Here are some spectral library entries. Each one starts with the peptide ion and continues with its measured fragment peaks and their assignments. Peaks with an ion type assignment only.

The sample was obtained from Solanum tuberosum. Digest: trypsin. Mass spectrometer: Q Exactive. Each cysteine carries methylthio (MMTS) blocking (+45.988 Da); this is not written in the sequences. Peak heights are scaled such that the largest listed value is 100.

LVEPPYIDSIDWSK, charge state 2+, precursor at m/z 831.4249
102.056;15 (immonium E)
136.077;42 (immonium Y)
159.092;28 (immonium W)
420.225;31 (y3)
535.250;16 (y4)
586.288;16 (int PPYID)
612.301;23 (y10 2+)
660.827;100 (y11 2+)
735.367;20 (y6)
850.394;33 (y7)
963.480;25 (y8)
1126.545;14 (y9)
1223.595;26 (y10)
1320.648;23 (y11)
Conf.: 99%

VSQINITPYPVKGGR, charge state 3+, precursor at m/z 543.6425
136.077;23 (immonium Y)
175.120;8 (y1)
289.162;11 (y3)
297.158;18 (b3-H2O)
315.167;10 (b3)
329.183;15 (int SQI)
417.256;13 (y4)
487.775;10 (y9 2+)
613.378;66 (y6)
776.440;11 (y7)
873.494;100 (y8)
974.542;33 (y9)
Conf.: 99%